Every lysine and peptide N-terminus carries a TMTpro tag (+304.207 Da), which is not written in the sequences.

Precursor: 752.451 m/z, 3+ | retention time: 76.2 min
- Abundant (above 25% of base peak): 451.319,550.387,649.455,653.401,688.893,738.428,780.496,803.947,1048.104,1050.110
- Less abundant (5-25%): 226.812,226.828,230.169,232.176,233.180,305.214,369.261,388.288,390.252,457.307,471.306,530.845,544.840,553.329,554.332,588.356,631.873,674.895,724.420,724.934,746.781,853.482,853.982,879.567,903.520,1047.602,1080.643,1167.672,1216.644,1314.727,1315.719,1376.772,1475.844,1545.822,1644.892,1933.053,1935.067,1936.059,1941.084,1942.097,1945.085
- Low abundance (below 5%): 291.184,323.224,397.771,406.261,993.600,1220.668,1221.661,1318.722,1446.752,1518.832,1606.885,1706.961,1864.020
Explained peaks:
451.319 y1+ +K
550.387 y2+ +V
649.455 y3+ +V
780.496 y4+ +M
879.567 y5+ +V
993.600 y6+ +N
1080.643 y7+ +S
1167.672 y8+ +S
1314.727 y9+ +F
1518.832 y11+ +GF
369.261 b1++ +K
397.771 b2++ +G
471.306 b3++ +F
544.840 b4++ +F
588.356 b5++ +S
631.873 b6++ +S
1376.772 b7+ +N
688.893 b7++
1475.844 b8+ +V
738.428 b8++
1606.885 b9+ +M
803.947 b9++
853.482 b10++ +V
746.781 precursor-NH3+++
305.214 tag ion
853.982 b10++ M+1
1315.719 y9+ M+1
Best candidate: KGFFSSNVMVVK (confidence 0.99)
Elemental formula: C86[13C]21H174N18[15N]6O25S | Theoretical neutral mass: 2254.3329 Da | Backbone bonds with an ion: 11 of 11 | Protein match: Uncharacterized protein (Bd0857, Q6MPJ6) | Protein positions: 120-131 | Organism: Bdellovibrio bacteriovorus | Precursor neutral mass: 2254.331 Da

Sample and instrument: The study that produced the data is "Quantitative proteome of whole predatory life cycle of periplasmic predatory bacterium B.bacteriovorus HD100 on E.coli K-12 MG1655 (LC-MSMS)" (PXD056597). Organism: Bdellovibrio bacteriovorus HD100. Conditions of this sample: strain: HD100 and K-12 MG1655; material: cell pellet; genotype: wild type; medium: Ca/HEPES buffer. enzyme=trypsin. Mass spectrometer: Orbitrap Fusion Lumos.